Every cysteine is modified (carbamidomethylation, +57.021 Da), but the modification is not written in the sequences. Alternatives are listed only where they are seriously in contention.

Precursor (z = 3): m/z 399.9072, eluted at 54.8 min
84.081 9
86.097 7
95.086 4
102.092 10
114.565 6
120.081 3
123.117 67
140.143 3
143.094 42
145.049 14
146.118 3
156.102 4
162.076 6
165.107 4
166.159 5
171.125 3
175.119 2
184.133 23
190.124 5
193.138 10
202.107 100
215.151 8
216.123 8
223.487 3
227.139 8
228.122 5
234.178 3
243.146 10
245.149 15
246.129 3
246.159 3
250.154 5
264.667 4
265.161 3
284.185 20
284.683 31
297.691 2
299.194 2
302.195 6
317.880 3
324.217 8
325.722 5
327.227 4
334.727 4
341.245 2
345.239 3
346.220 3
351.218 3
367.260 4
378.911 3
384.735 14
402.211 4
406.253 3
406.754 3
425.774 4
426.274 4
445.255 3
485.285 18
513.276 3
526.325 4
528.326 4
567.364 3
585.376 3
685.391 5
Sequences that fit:
- RQDLLNVLAR	0.90
Elemental formula: C51H92N18O15; Mass error: +0.7 ppm; Intensity explained: 6%; Bonds covered: 3 of 9; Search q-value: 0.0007
Peaks accounted for: 175.119 = y1, 246.159 = y2, 513.276 = b4, 485.285 = a4, 86.097 = imm(L/I)

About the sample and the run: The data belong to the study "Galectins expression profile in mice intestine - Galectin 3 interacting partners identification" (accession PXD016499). Sample from Mus musculus. Conditions of this sample: strain: C57BL/6; material: jejunum enterocytes. Peptides were generated by digestion with trypsin. Note that fragmentation was by HCD.